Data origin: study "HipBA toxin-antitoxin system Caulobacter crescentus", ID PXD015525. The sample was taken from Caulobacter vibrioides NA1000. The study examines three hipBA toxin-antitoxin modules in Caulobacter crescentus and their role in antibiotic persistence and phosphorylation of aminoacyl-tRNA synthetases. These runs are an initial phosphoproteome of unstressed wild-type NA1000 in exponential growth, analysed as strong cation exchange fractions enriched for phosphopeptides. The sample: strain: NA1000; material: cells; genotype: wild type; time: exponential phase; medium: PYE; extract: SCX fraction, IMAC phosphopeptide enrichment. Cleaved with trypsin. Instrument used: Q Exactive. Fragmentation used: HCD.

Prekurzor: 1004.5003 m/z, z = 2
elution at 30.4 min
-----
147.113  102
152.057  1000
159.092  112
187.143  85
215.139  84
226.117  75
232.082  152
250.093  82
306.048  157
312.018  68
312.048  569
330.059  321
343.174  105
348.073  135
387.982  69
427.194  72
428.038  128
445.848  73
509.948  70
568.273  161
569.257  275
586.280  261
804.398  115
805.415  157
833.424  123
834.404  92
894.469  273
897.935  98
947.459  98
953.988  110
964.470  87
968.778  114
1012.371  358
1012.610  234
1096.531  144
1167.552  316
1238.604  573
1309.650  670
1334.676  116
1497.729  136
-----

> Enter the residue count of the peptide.
It contains 19 residues.

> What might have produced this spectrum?
  TLADNAIAAASDLRDSFEK	99%

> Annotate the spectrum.
147.113 → y1
187.143 → a2
215.139 → b2
568.273 → b6-H2O
569.257 → b6-NH3
586.280 → b6
804.398 → y15++
894.469 → y7
953.988 → y18++
1096.531 → y9
1167.552 → y10
1238.604 → y11
1309.650 → y12

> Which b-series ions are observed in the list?
b2 and b6.